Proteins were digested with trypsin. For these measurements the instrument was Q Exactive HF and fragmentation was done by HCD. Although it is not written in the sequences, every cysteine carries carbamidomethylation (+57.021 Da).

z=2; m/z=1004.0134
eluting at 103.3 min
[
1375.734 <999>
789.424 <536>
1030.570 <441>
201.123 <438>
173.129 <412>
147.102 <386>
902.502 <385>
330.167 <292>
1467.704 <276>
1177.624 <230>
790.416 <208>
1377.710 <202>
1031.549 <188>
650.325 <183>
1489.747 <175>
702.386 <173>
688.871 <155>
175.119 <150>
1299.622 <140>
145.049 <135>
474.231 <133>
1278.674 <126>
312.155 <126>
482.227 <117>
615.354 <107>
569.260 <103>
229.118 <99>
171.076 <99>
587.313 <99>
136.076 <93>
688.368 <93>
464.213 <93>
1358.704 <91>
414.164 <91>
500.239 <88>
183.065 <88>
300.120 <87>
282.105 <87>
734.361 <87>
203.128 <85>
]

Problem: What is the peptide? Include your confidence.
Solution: TVESTNPTFQISSGGGGVIR
Reliability: 99%

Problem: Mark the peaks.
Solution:
- a(2), 173.129
- y(1), 175.119
- b(2), 201.123
- internal-VE, 229.118
- b(3)-H2O, 312.155
- b(3), 330.167
- internal-PTFQ, 474.231
- b(5)-H2O, 500.239
- y(7), 615.354
- y(14)²⁺, 688.368
- y(14)²⁺ isotope, 688.871
- y(8), 702.386
- y(9), 789.424
- y(10), 902.502
- y(11), 1030.570
- y(12), 1177.624
- y(13), 1278.674
- y(14)-NH3, 1358.704
- y(14), 1375.734
- y(15), 1489.747

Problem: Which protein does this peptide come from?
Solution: Calponin-homology (CH) domain-containing protein (CHLRE_17g704300v5, A0A2K3CP55), residues 796 to 815.

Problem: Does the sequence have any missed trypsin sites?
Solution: There are none.

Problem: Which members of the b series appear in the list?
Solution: b2 and b3.

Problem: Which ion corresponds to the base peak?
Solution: The peak at m/z 1375.734 is y(14): the last 14 residues (PTFQISSGGGGVIR), charge 1+.